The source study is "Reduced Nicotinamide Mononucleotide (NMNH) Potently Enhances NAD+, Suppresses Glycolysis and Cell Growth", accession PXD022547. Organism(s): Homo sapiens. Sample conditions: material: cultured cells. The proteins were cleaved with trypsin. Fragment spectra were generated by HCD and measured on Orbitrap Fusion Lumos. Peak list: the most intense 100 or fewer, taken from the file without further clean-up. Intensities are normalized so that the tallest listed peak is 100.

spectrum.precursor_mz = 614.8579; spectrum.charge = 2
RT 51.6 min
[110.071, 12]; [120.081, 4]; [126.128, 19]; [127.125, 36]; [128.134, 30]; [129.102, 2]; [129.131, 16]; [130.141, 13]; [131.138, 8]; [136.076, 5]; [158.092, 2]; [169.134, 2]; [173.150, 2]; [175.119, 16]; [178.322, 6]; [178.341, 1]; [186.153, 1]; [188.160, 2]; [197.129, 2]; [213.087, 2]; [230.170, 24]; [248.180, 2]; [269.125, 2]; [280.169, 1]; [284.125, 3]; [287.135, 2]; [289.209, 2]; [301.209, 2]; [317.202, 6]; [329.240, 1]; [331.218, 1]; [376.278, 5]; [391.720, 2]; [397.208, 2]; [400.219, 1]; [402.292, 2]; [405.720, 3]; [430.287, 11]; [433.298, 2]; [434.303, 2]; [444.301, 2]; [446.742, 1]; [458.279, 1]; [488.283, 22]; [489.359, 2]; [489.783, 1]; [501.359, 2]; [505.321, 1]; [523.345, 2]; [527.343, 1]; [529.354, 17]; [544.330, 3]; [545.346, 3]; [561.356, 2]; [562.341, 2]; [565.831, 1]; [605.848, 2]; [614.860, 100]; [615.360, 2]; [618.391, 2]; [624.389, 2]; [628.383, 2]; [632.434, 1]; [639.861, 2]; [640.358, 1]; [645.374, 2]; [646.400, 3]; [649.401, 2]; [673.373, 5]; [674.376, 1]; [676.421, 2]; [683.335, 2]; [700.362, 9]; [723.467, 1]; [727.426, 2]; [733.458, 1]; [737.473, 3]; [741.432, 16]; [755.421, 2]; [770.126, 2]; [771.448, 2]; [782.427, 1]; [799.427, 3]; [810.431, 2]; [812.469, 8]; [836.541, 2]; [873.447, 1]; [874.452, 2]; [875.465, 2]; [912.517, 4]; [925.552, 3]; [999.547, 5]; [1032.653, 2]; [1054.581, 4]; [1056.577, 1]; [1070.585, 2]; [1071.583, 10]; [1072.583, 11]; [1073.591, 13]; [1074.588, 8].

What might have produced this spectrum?
[+229.1629]-SLVPDALER, 0.99

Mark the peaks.
126.13 -> reporter ion; 127.13 -> reporter ion; 128.13 -> reporter ion; 129.13 -> reporter ion; 130.14 -> reporter ion; 131.14 -> reporter ion; 158.09 -> y1-17; 175.12 -> y1; 230.17 -> whole tag; 284.13 -> internal PDA; 287.14 -> y2-17; 289.21 -> a1; 317.20 -> b1; 397.21 -> internal PDAL; 400.22 -> y7^2+; 402.29 -> a2; 430.29 -> b2; 488.28 -> y4; 501.36 -> a3; 529.35 -> b3; 605.85 -> parent-18^2+; 614.86 -> parent^2+; 615.36 -> parent^2+ isotope; 683.34 -> y6-17; 700.36 -> y6; 741.43 -> b5; 799.43 -> y7; 812.47 -> b6; 912.52 -> y8; 925.55 -> b7

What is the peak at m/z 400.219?
Assignment for m/z 400.219: y7^2+, i.e. the last 7 residues (VPDALER), charge 2+.

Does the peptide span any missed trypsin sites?
No missed cleavages.